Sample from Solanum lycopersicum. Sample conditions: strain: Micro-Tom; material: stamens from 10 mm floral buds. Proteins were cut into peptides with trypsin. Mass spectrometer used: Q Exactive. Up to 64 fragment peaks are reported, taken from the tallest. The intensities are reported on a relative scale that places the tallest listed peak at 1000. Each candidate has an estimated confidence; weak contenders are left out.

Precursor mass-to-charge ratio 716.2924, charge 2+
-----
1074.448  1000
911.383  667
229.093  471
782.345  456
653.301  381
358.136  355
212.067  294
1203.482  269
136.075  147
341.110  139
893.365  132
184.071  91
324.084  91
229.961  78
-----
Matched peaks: 653.301 = y6 | 782.345 = y7 | 911.383 = y8 | 1074.448 = y9 | 1203.482 = y10 | 229.093 = b2 | 358.136 = b3 | 212.067 = b2-NH3 | 341.110 = b3-NH3 | 136.075 = imm Y
Possible identities:
1. NNEYEENSGYGR (90%)
Modifications: none | Monoisotopic mass: 1430.5699 Da | Error: +0.3 ppm | Backbone bonds with an ion: 5 of 11 | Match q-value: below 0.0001 | Source protein: Uncharacterized protein (A0A3Q7F0R1) | Order taken from the database: N7-R12